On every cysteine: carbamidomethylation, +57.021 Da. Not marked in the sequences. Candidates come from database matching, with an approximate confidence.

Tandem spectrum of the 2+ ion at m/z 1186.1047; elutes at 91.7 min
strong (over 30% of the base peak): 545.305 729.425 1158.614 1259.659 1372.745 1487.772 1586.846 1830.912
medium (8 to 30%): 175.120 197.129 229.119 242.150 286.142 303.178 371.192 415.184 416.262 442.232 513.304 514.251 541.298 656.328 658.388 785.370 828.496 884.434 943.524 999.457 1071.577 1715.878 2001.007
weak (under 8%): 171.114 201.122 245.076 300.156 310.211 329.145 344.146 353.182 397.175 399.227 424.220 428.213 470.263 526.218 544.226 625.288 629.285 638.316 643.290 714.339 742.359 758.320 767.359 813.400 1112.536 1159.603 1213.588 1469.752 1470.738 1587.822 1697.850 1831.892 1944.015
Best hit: AAVEGLDEVDLTSQDVAIEIQR - 0.99
Modifications: none | Formula: C100H167N27O39 | Cleavages seen: 19 of 21 | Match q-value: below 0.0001 | From protein: DNA starvation/stationary phase protection protein (NMQ05_09340, A0ACD4B1F5) | Protein positions: 125-146 | Precursor neutral mass: 2370.195 Da | Order not shown by the fragments: A1-V3
Labelled peaks:
  171.114 int AV
  175.120 y1
  201.122 int VE-CO
  229.119 int VE
  242.150 b3
  245.076 int DE
  286.142 int VEG
  300.156 int AVE
  303.178 y2
  344.146 int DEV
  353.182 b4-H2O
  371.192 b4
  399.227 int VEGL
  415.184 int EGLD
  416.262 y3
  428.213 b5
  513.304 a6
  541.298 b6
  545.305 y4
  638.316 b7-H2O
  656.328 b7
  658.388 y5
  729.425 y6
  767.359 b8-H2O
  785.370 b8
  828.496 y7
  884.434 b9
  943.524 y8
  999.457 b10
  1071.577 y9
  1112.536 b11
  1158.614 y10
  1213.588 b12
  1259.659 y11
  1372.745 y12
  1469.752 y13-H2O
  1470.738 y13-NH3
  1487.772 y13
  1586.846 y14
  1697.850 y15-H2O
  1715.878 y15
  1830.912 y16
  1944.015 y17
  2001.007 y18

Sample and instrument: The material is from Microbacterium sp. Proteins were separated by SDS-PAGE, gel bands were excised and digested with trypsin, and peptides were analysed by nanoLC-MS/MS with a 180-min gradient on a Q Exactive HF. Experimental condition: strain: HG3. Digestion protease: trypsin. Acquisition was done on Q Exactive HF.